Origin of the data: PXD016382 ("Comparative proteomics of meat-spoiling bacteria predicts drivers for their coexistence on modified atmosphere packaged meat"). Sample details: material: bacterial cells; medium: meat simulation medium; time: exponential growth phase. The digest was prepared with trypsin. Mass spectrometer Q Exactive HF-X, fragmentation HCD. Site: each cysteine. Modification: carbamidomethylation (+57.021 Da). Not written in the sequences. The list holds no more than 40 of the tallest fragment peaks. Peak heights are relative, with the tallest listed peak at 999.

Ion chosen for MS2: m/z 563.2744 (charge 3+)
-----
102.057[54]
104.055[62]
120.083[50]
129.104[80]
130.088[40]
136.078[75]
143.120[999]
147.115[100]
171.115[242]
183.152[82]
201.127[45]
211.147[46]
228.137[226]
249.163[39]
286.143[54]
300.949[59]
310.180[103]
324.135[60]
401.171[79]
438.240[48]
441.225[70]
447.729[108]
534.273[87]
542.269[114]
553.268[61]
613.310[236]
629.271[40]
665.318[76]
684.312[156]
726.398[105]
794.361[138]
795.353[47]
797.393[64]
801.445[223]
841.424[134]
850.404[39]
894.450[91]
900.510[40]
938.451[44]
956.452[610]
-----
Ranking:
1) ADHPLMEPLMDYQK - high
Theoretical neutral mass: 1686.7746 Da | Mass error: +15.9 ppm | Bonds covered: 9 of 13 | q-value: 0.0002 | Protein's organism: Carnobacterium divergens | Order taken from the database: A1-H3, P4-L5, Y12-Q13
Fragment assignments:
147.115 → y1 +K
438.240 → y3 +YQ
553.268 → y4 +D
684.312 → y5 +M
797.393 → y6 +L
894.450 → y7 +P
447.729 → y7++
324.135 → b3 +ADH
534.273 → b5 +PL
665.318 → b6 +M
794.361 → b7 +E
129.104 → y1-H2O
130.088 → y1-NH3
102.057 → immonium E
104.055 → immonium M
136.078 → immonium Y
Another precursor seems to contribute: GIDDIATMYK, 2+, precursor 563.79. Ions: b2 171.115, b3 286.143, y2 310.180, b4 401.171, y3 441.225, y4 542.269, y5 613.310, y6 726.398, y7 841.424, y8 956.452